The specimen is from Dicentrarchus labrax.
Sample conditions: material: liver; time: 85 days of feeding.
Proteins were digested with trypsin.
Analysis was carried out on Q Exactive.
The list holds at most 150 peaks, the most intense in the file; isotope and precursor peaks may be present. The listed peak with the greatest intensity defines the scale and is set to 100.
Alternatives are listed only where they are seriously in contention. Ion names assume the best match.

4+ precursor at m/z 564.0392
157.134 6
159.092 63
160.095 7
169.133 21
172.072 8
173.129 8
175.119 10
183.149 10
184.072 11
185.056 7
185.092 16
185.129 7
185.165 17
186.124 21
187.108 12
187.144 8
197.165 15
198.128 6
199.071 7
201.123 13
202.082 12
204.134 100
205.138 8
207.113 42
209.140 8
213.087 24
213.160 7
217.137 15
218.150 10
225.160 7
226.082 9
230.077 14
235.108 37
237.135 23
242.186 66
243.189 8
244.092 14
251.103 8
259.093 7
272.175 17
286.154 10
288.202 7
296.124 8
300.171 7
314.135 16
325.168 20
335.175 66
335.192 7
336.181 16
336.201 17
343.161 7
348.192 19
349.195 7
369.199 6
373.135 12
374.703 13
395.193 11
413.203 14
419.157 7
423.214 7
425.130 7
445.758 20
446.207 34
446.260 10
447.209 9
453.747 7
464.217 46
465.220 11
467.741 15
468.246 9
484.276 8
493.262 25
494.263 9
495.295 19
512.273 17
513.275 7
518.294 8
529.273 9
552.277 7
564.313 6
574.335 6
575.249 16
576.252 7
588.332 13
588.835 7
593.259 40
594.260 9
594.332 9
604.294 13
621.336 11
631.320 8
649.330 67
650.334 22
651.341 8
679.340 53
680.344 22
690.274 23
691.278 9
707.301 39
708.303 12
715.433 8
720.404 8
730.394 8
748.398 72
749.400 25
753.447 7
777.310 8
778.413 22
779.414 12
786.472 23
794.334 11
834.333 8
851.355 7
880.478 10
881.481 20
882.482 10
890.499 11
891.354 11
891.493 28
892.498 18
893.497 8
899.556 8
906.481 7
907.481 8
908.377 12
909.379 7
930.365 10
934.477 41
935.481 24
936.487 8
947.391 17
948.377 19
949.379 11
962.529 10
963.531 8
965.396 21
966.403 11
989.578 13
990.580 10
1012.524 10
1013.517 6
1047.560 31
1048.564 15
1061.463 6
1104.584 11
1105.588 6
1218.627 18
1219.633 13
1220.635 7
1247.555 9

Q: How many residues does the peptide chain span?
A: 21 residues.

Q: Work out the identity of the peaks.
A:
159.092  immonium W
160.095  immonium W isotope
172.072  internal GGG
184.072  internal GGS-H2O
186.124  y2-H2O
187.108  y2-NH3
202.082  internal GGS
204.134  y2
205.138  y2 isotope
225.160  b2-NH3
242.186  b2
243.189  b2 isotope
296.124  internal PDT-H2O
314.135  internal PDT
335.175  y3
336.181  y3 isotope
336.201  internal VVH
373.135  internal NEE
413.203  internal PDTV
423.214  internal HVW
445.758  b8++
446.207  y4-H2O
446.260  b8++ isotope
447.209  y4-H2O isotope
464.217  y4
465.220  y4 isotope
495.295  b9++
512.273  internal PDTVV
513.275  internal PDTVV isotope
575.249  y5-H2O
576.252  y5-H2O isotope
588.332  b10++
588.835  b10++ isotope
593.259  y5
594.260  y5 isotope
649.330  internal PDTVVH
650.334  internal PDTVVH isotope
651.341  internal PDTVVH 2nd isotope
690.274  y6-NH3
691.278  y6-NH3 isotope
707.301  y6
708.303  y6 isotope
753.447  b7
777.310  y7-NH3
794.334  y7
834.333  y8-NH3
851.355  y8
891.354  y9-NH3
908.377  y9
909.379  y9 isotope
947.391  y10-H2O
948.377  y10-NH3
949.379  y10-NH3 isotope
965.396  y10
966.403  y10 isotope
989.578  b9
990.580  b9 isotope
1061.463  y11-NH3

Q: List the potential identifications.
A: LKPDTVVHVWIGGGSNEEMGK, very strong

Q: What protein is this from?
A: Beta-hexosaminidase (hexb, A0A8C4NR05), residues 415 to 435.